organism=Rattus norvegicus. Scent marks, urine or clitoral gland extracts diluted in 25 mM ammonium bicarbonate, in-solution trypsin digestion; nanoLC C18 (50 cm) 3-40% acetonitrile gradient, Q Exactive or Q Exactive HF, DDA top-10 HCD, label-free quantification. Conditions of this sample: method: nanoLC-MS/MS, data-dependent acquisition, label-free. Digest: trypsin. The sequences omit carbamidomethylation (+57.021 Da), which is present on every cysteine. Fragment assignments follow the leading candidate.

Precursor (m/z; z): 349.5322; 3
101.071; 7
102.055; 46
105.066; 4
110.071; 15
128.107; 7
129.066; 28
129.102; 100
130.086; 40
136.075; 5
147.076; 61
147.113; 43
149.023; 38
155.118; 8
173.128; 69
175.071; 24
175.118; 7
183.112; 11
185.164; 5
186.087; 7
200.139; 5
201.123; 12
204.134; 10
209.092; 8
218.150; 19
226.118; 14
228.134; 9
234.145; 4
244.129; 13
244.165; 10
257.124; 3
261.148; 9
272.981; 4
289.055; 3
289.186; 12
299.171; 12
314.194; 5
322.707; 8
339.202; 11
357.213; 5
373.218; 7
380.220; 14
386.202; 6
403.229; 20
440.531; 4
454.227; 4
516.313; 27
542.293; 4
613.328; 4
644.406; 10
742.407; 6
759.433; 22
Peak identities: 147.113 y1 +K, 218.150 y2 +A, 289.186 y3 +A, 403.229 y4 +N, 516.313 y5 +L, 644.406 y6 +K, 322.707 y6++, 759.433 y7 +D, 380.220 y7++, 175.071 b2 +SS, 129.102 y1-H2O, 130.086 y1-NH3, 200.139 y2-H2O, 201.123 y2-NH3, 386.202 y4-NH3, 314.194 y6-NH3++, 742.407 y7-NH3, 147.076 a2, 257.124 NAA internal, 299.171 LNA internal, 357.213 IDK internal
Plausible peptides:
#1 SSIDKLNAAK (near certain, 99%)
Modifications: none
Monoisotopic mass: 1045.5768 Da
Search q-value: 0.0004
Protein match: Hemopexin (Hpx, P20059)
Protein positions: 435-444
Taxon: Rattus norvegicus
Specificity: one end was not made by the enzyme
Order taken from the database: none